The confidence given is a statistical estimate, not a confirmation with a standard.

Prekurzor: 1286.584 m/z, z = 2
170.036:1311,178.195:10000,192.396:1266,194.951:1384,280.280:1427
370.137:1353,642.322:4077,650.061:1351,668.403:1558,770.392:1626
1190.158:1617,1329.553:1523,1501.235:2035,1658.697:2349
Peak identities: 642.322 y6, 770.392 y8, 1329.553 y13, 1658.697 y16
Top candidate: GLEPGVFTLAEEDDEAEGAPGSPER
Certainty: uncertain, 60%
Competing matches: another sequence or form (uncertain, 40%)
Neutral mass: 2571.153 Da

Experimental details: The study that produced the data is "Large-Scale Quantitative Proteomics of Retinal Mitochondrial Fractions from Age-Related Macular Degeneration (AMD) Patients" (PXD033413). The sample was prepared from Homo sapiens. Conditions of this sample: material: retinal pigment epithelium, organelle-enriched fraction; clinical group: early AMD (Minnesota Grading System stage 2). Digest: trypsin. These spectra were measured on Orbitrap Fusion Lumos.